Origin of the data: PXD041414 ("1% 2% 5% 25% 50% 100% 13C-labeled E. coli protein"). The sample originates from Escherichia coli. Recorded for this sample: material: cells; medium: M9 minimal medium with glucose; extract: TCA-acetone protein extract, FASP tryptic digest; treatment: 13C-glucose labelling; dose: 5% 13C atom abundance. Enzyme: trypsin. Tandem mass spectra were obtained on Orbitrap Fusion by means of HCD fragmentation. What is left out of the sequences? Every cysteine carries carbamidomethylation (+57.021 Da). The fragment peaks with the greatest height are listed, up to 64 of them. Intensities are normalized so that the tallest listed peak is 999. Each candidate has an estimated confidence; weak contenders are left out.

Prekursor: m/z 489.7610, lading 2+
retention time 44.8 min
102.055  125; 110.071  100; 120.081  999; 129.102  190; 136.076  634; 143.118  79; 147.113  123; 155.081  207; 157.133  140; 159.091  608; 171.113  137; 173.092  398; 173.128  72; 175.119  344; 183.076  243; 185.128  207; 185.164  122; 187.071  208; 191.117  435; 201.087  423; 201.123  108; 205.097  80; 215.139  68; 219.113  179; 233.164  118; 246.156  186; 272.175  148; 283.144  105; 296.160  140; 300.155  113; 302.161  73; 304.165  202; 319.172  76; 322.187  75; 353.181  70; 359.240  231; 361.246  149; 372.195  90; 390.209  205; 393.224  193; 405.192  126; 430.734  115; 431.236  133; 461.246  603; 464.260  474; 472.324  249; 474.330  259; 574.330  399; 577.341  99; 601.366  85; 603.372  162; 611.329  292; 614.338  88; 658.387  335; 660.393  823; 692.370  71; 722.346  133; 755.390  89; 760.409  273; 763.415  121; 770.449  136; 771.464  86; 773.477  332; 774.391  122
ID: AFWLAASGR
Estimated confidence: 99%
Chemical formula: C46H67N13O11
Precursor error: -0.9 ppm
Explained intensity: 31%
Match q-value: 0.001
From protein: Acetolactate synthase isozyme 3 large subunit (ilvI, P00893)
Protein positions: 145-153
Organism: Escherichia coli
Observed mass: 977.507 Da
Residues the ladder does not order: A1-F2, S7-G8
Fragment annotation:
| m/z | ion |
|---|---|
| 175.119 | y1 |
| 319.172 | y3 |
| 390.209 | y4 |
| 461.246 | y5 |
| 574.330 | y6 |
| 760.409 | y7 |
| 219.113 | b2 |
| 405.192 | b3 |
| 372.195 | y4-H2O |
| 191.117 | a2 |
| 120.081 | immonium F |
| 159.091 | immonium W |